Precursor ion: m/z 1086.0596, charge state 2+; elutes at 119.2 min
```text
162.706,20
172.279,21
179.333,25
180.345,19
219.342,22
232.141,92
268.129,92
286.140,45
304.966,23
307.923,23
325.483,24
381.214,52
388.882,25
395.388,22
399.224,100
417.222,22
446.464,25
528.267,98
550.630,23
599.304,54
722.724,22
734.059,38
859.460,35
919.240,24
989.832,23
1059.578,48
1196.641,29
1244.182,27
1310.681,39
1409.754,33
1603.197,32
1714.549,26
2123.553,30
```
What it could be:
- [Acetyl]-AATLEAYVNHTVAVITQDGR | 0.99
Mods: acetylation on the N-terminus | Precursor error: +1.3 ppm | Matched intensity: 58% | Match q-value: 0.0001 | Observed mass: 2170.105 Da | Order taken from the database: A1-T3, T11-V12, A13-D18, G19-R20
Matched peaks:
b4: 399.224
b5: 528.267
b3-18: 268.129
y2: 232.141
b6: 599.304
b4-18: 381.214
y10: 1059.578
b3: 286.140
y12: 1310.681
y8: 859.460
y13: 1409.754
y11: 1196.641

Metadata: Protein cleavage by trypsin. Spectrometer: Q Exactive.